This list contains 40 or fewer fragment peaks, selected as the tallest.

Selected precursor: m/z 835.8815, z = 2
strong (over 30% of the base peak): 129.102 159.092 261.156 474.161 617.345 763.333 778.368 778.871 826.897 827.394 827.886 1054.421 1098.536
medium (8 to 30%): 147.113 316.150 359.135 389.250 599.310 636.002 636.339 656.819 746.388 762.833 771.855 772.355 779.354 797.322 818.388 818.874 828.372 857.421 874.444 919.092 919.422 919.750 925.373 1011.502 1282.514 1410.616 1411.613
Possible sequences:
1. DGWDVSHQEPMKNK, 99%
Molecular formula: C71H107N21O24S
Calculated monoisotopic mass: 1669.7519 Da
Precursor mass error: -2.0 ppm
Bonds covered: 11 of 13
Source protein: Non-specific serine/threonine protein kinase (Amuc_1769, B2UMN1)
Protein positions: 488-501
Peak annotations: y1-H2O 129.102; y1 147.113; imm(W) 159.092; y2 261.156; b3 359.135; y3 389.250; b4 474.161; y10 2+ 599.310; y5 617.345; y11 2+ 656.819; y6 746.388; b13 2+ 762.833; b13 2+ isotope 763.333; y13 2+ 778.368; y13 2+ isotope 778.871; b7 797.322; y7-NH3 857.421; y7 874.444; b8 925.373; y8 1011.502; b9 1054.421; y9 1098.536; b11 1282.514; b12 1410.616; b12 isotope 1411.613

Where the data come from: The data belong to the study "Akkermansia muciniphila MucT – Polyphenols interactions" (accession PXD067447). Origin (species): Akkermansia muciniphila ATCC BAA-835. Sample details: strain: MucT (ATCC BAA-835); material: cells; medium: basal medium; treatment: vehicle control; time: 21 h. The peptides come from proteins digested with trypsin. Mass spectrometer Orbitrap Exploris 480, fragmentation HCD.